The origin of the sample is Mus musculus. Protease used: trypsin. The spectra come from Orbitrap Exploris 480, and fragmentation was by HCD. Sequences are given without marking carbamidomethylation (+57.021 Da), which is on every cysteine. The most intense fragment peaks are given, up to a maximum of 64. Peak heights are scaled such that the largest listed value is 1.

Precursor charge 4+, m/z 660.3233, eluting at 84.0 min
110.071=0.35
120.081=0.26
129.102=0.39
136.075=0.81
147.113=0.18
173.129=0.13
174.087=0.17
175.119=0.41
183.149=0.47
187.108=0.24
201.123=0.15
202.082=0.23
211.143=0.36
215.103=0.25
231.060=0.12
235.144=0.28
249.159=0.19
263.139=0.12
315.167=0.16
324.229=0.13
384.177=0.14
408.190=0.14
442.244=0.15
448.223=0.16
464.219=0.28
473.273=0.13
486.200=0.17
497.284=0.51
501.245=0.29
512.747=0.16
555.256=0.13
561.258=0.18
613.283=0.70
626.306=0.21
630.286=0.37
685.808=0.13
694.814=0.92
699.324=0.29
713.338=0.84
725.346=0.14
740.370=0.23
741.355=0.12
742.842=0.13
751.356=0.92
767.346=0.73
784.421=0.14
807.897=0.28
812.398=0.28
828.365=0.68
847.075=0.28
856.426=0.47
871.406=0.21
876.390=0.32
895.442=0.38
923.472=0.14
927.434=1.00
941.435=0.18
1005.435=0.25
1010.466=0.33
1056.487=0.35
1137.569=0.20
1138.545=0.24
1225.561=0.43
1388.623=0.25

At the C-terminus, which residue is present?
R, that is, arginine.

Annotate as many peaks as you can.
110.071 immonium H, 136.075 immonium Y, 175.119 y1+, 183.149 int PL-CO, 187.108 a2+, 211.143 int PL, 215.103 b2+, 324.229 int PLL, 384.177 y5++, 442.244 b4+, 448.223 y6++, 464.219 b8++, 486.200 int PCID, 501.245 y3+, 512.747 b9++, 561.258 y8-NH3++, 613.283 y9++, 630.286 y4+, 685.808 y10-H2O++, 694.814 y10++, 699.324 b6+, 742.842 y11-NH3++, 751.356 y11++, 767.346 y5+, 807.897 y12++, 847.075 y20+++, 856.426 y13++, 895.442 y6+, 927.434 b8+, 1010.466 y7+, 1137.569 b10+, 1225.561 y9+, 1388.623 y10+

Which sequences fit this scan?
VDARPCIDPLLYSQDKHEYYR 99%
Probable co-eluting peptide: NSLESYAFNM[Oxidation]K, 2+, precursor 660.30. Ions: 147.113 y1+, 202.082 b2+, 315.167 b3+, 408.190 y3+, 555.256 y4+, 876.390 y7+, 1005.435 y8+